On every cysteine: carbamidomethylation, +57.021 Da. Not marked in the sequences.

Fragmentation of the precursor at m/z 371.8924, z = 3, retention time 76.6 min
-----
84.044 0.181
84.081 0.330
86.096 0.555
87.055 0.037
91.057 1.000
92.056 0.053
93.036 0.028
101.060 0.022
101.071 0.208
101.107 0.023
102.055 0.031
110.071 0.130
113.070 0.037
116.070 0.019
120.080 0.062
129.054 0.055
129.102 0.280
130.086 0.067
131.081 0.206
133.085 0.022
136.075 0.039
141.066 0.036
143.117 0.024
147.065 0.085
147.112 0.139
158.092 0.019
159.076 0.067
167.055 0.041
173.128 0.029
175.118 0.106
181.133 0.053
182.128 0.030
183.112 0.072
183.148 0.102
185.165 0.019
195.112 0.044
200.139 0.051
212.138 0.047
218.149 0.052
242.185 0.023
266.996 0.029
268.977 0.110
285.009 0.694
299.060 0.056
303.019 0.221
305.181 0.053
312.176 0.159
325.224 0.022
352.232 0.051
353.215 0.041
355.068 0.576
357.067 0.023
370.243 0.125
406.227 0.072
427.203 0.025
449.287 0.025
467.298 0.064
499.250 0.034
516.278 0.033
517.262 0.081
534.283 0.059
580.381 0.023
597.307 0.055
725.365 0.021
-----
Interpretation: KLQPIQTSAK
P(correct): 99%
Mods: none | Explained intensity: 36% | Backbone bonds with an ion: 8 of 9
Peaks accounted for: 84.044 = immonium Q-17 | 84.081 = immonium K-17 | 86.096 = immonium L/I | 101.071 = immonium Q | 101.107 = a1 | 129.102 = y1-18 | 130.086 = y1-17 | 147.112 = y1 | 200.139 = y2-18 | 218.149 = y2 | 242.185 = b2 | 305.181 = y3 | 352.232 = b3-18 | 353.215 = b3-17 | 370.243 = b3 | 406.227 = y4 | 449.287 = b4-18 | 467.298 = b4 | 516.278 = y5-18 | 517.262 = y5-17 | 534.283 = y5 | 580.381 = b5

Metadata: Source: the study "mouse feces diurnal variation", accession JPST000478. The sample comes from Mus musculus. The study examines diurnal variation of the mouse fecal metaproteome. Feces were collected at several time points of the day (T1–T3) on several days (D1–D3), apparently from several mice, and analysed by shotgun proteomics. Sample conditions: material: feces. Digestion enzyme: trypsin. For these measurements the instrument was Q Exactive.